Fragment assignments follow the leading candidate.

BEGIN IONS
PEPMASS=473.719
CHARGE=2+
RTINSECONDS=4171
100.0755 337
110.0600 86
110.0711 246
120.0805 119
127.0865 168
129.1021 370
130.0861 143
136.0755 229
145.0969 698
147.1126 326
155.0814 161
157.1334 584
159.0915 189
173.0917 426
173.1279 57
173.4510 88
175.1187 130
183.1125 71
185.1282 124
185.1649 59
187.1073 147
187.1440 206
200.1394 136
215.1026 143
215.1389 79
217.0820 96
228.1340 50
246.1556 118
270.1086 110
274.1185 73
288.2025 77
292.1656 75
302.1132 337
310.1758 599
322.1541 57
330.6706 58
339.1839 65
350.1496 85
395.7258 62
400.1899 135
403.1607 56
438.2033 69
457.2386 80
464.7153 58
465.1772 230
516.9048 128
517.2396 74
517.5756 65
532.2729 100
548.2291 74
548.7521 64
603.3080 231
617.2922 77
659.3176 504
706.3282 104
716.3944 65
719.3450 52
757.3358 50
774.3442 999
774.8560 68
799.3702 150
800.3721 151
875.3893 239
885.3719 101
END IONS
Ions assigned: [(774.3442, "y5"), (145.0969, "a2"), (310.1758, "y2"), (659.3176, "y4"), (173.0917, "b2"), (129.1021, "y1-18"), (302.1132, "int. DW"), (147.1126, "y1"), (875.3893, "y6"), (465.1772, "int. DWY"), (136.0755, "immonium Y"), (159.0915, "immonium W"), (155.0814, "b2-18"), (130.0861, "y1-17"), (270.1086, "b3-18"), (217.0820, "int. TD"), (350.1496, "int. WY"), (292.1656, "y2-18"), (274.1185, "int. DW-28"), (438.2033, "y6^2"), (464.7153, "parent-18^2"), (322.1541, "int. WY-28"), (403.1607, "int. TDW")]
Sequence: ATDWYYK
Conf.: almost certain, 99%
Mods: none | Molecular formula: C46H59N9O13 | Matched intensity: 55% | Bond coverage: 5 of 6 | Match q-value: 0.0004 | From protein: UDP-glucose--hexose-1-phosphate uridylyltransferase (galT, A0ABV1D9J0) | Residues: 69-75 | Measured neutral mass: 945.423 Da

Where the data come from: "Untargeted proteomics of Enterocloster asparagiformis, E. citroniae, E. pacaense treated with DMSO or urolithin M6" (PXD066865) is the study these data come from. Recorded for this sample: material: cell lysate; treatment: vehicle (DMSO); time: 4 h. The sample was digested using trypsin. The mass spectrometer used for acquisition was Orbitrap Fusion.